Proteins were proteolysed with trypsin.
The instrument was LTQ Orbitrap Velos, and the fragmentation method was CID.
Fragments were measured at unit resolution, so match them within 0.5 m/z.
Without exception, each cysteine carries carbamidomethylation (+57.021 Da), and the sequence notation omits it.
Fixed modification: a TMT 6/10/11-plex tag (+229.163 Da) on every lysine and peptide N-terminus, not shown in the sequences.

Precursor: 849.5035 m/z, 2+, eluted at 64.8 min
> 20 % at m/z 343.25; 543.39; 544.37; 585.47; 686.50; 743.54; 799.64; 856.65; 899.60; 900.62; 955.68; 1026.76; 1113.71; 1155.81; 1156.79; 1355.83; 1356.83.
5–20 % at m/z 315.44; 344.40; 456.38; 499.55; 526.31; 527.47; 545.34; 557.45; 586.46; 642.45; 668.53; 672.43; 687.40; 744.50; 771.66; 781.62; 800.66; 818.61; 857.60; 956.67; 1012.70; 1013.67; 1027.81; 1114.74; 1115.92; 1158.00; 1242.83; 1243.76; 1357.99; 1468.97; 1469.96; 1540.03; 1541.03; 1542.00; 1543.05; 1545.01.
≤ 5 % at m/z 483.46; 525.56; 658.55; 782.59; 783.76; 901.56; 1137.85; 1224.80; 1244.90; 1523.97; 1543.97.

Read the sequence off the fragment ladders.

With m/z 849.5035 and charge 2+, the precursor has a neutral mass of 1696.992 Da.

Series: y; read from: C-terminus; start: water plus a proton (19.018):
y? 543.39: +524.37 = a stretch that the mass alone does not identify
y? 672.43: +129.04 = E
y? 743.54: +71.11 = A
y? 899.60: +156.06 = a gap that may be R, or G + V (this step gives no order)
y? 1012.70: +113.10 = L/I
y? 1113.71: +101.01 = T
y? 1242.83: +129.12 = E
y? 1355.83: +113.00 = L/I
From the last y ion to the whole peptide (MH+): 342.17 = L/I with the terminal +229.16

For the b series, read from the N-terminus and start from a proton (1.007):
b1 343.25: +342.24 = L/I with the terminal +229.16
b2 456.38: +113.13 = L/I
b3 585.47: +129.09 = E
b4 686.50: +101.03 = T
b5 799.64: +113.14 = L/I
b6 856.65: +57.01 = G
b7 955.68: +99.03 = V
b8 1026.76: +71.08 = A
b9 1155.81: +129.05 = E
b? 1523.97: +368.16 = a stretch that the mass alone does not identify
Gap from the last b ion to MH+ - H2O: 156.02 = R

Sequence with mass gaps: LLETLGVAE<gap 368.16>R. Read L as L or I.

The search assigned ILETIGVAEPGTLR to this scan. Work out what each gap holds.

PGTL accounts for the 368.16 gap (calc. 368.206).
Calculated mass 1696.993 Da; observed 1696.992 Da.

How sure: 0.99
Assignments: a1 at 315.44 | b1 at 343.25 | b2 at 456.38 | y5-NH3 at 526.31 | y5-NH3 M+1 at 527.47 | y5 at 543.39 | y5 M+1 at 544.37 | b3 at 585.47 | b3 M+1 at 586.46 | a4 at 658.55 | b4-H2O at 668.53 | y6 at 672.43 | b4 at 686.50 | b4 M+1 at 687.40 | y7 at 743.54 | y7 M+1 at 744.50 | a5 at 771.66 | b5-H2O at 781.62 | b5 at 799.64 | b5 M+1 at 800.66 | b6 at 856.65 | b6 M+1 at 857.60 | y9 at 899.60 | y9 M+1 at 900.62 | b7 at 955.68 | b7 M+1 at 956.67 | y10 at 1012.70 | y10 M+1 at 1013.67 | b8 at 1026.76 | b8 M+1 at 1027.81 | y11 at 1113.71 | y11 M+1 at 1114.74 | b9-H2O at 1137.85 | b9 at 1155.81 | b9 M+1 at 1156.79 | y12 at 1242.83 | y12 M+1 at 1243.76 | y13 at 1355.83 | y13 M+1 at 1356.83 | b13 at 1523.97